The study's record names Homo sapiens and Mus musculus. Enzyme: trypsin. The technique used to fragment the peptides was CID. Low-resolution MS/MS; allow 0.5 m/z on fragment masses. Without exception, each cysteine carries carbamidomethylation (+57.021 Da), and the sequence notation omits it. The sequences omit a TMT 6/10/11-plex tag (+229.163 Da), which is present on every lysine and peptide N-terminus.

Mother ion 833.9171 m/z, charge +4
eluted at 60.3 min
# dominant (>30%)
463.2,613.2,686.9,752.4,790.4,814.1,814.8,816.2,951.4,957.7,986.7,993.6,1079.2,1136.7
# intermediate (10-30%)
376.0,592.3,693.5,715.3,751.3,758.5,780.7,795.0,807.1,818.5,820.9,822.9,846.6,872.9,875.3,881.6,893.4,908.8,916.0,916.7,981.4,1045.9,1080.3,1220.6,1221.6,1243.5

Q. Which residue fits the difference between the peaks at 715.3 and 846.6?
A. Peak-to-peak difference 131.3; matches methionine (M), residue mass 131.0.

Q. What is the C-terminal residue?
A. Lysine, written K.

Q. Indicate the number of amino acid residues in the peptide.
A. Length: 24 residues.

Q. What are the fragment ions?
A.
* 463.2 = y2
* 592.3 = y3
* 693.5 = y4
* 715.3 = b5
* 795.0 = b12²⁺
* 816.2 = y11²⁺
* 818.5 = a6
* 846.6 = b6
* 872.9 = y12²⁺
* 893.4 = y6
* 916.7 = y13²⁺ or y20³⁺
* 981.4 = y14²⁺
* 993.6 = b7
* 1045.9 = y15²⁺
* 1079.2 = b15²⁺
* 1136.7 = b16²⁺
* 1220.6 = b18²⁺
* 1243.5 = b9

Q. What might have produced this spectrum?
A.
  GEVAEMFSYEESNPKDPAAETESK	very high

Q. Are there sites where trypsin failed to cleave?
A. The count is 1, after K15.